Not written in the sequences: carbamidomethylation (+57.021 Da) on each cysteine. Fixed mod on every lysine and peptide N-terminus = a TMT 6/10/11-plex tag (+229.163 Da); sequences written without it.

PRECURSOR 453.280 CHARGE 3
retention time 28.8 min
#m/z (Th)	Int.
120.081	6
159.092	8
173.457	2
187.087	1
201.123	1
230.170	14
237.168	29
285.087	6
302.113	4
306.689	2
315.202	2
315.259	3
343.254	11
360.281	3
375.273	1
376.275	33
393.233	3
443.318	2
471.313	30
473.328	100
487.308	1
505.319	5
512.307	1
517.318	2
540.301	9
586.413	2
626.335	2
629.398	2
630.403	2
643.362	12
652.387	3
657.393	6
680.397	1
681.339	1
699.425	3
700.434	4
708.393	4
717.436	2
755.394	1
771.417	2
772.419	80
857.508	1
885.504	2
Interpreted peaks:
  473.328 y2
  772.419 b4
  376.275 y1
  471.313 b2
  237.168 y2++
  230.170 intact tag
  343.254 b1
  159.092 immonium W
  657.393 b3
  302.113 int WD
  315.259 a1
  885.504 b5
  443.318 a2
  586.413 y3
  629.398 a3
  857.508 a5
  755.394 b4-NH3
Proposed peptide: LQWDIPK 0.99
Molecular formula: C59[13C]8H106N12[15N]2O15
Theoretical neutral mass: 1356.8171 Da
Share of listed intensity explained: 80%
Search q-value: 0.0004
Observed mass: 1356.818 Da
Order not fixed by the main ion series: none

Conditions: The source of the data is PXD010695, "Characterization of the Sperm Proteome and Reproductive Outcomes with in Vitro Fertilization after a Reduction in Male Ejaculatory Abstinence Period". Organism of origin: Homo sapiens. Sample conditions: material: sperm from semen; clinical group: normal. Cleaved with trypsin. Note that the data were acquired on Orbitrap Fusion with HCD fragmentation.